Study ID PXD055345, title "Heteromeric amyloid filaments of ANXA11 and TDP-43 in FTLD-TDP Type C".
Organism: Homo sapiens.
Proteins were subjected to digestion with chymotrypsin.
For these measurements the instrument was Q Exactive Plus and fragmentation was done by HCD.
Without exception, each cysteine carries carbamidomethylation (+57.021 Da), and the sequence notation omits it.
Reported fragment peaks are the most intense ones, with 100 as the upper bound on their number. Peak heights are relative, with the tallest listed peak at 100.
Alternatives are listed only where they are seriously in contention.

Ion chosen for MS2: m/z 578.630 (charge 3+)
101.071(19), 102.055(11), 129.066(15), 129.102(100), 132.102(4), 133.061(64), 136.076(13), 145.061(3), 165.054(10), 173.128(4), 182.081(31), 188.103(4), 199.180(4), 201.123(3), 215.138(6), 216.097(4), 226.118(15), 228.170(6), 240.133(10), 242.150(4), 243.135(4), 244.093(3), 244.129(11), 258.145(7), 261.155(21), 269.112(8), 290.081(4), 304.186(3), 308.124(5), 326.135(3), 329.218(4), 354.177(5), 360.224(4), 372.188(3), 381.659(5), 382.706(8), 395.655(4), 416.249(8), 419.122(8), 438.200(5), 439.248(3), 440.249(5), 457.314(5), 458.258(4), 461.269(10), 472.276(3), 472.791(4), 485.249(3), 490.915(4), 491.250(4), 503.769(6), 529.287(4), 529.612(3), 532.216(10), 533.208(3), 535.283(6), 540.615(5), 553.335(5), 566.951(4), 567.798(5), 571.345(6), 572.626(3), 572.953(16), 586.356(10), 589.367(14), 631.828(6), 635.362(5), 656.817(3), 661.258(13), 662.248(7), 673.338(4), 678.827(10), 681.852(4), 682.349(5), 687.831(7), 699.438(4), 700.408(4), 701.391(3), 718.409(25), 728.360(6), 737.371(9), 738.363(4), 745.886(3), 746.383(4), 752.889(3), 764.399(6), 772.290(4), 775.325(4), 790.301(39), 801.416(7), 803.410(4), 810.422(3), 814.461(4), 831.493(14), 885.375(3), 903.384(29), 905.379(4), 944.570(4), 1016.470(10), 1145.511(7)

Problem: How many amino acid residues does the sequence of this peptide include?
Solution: 15 residues in total.

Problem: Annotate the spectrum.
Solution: 101.071 [a2], 102.055 [imm(E)], 129.066 [b2], 133.061 [y1], 173.128 [int. TV-CO], 201.123 [int. TV], 215.138 [int. EL-CO], 216.097 [a3], 228.170 [int. VK], 240.133 [int. EK-H2O], 243.135 [int. EL], 244.093 [b3], 244.129 [y2-NH3], 258.145 [int. EK], 261.155 [y2], 290.081 [int. CE], 329.218 [int. KTV], 354.177 [b4-H2O], 360.224 [y3], 372.188 [b4], 395.655 [b7++], 416.249 [y7++], 419.122 [int. CEE], 457.314 [int. KTVK], 458.258 [int. EKTV], 461.269 [y4], 472.276 [int. LEKT], 472.791 [y8++], 532.216 [b5], 572.626 [parent-H2O+++], 572.953 [parent-NH3+++], 589.367 [y5], 661.258 [b6], 673.338 [y11-NH3++], 678.827 [b12-H2O++], 681.852 [y11++], 682.349 [y11++ M+1], 687.831 [b12++], 718.409 [y6], 728.360 [b13-H2O++], 737.371 [b13++], 772.290 [b7-H2O], 790.301 [b7], 801.416 [b14++], 803.410 [y13++], 814.461 [y7-NH3], 831.493 [y7], 885.375 [b8-H2O], 903.384 [b8], 944.570 [y8], 1016.470 [b9], 1145.511 [b10]

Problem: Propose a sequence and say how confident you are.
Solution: GADKCEELLEKTVKN
Match probability: 0.99

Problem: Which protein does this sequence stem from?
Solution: Core histone macro-H2A.1 (MACROH2A1, O75367), residues 279 to 293.

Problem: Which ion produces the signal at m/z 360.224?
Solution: m/z 360.224, ion y3, the last 3 residues (VKN), charge 1+.

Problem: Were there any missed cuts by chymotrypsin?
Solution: 2, C-terminal to L8 and L9.

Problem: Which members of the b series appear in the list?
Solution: b2, b3, b4, b5, b6, b7, b8, b9, b10, b12, b13 and b14.